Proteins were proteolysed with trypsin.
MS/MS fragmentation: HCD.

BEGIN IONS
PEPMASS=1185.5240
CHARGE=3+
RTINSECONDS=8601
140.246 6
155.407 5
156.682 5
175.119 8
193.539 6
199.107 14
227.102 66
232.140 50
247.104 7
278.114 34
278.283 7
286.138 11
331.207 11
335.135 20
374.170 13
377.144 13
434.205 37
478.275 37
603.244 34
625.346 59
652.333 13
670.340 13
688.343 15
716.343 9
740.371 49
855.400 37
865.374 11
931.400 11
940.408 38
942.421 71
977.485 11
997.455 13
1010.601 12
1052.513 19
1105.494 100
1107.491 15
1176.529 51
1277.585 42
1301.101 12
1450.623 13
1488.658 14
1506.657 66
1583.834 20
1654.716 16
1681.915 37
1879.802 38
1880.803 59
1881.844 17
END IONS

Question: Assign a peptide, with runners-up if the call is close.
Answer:
  NYGVVYDALGYTDMLPEFGGDTAYSDDFFVGR (0.99)

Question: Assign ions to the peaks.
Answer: y(9) (1105.494); y(8) (942.421); y(14) (1506.657); internal-PE (227.102); y(17) M+1 (1880.803); y(5) (625.346); y(10) (1176.529); y(2) (232.140); y(6) (740.371); y(11) (1277.585); y(17)++ (940.408); y(17) (1879.802); y(4) (478.275); y(7) (855.400); b(4) (434.205); internal-PEFGGD (603.244); b(2) (278.114); b(3) (335.135); b(10) (1052.513); internal-PE-CO (199.107); y(14)-H2O (1488.658); internal-PEF (374.170); internal-FGGD (377.144); y(17)-H2O++ (931.400); b(8)-NH3 (865.374); b(9)-H2O (977.485); y(3) (331.207); y(1) (175.119)

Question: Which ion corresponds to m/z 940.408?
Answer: m/z 940.408 is identified as y(17)++, representing the last 17 residues (PEFGGDTAYSDDFFVGR), charge 2+.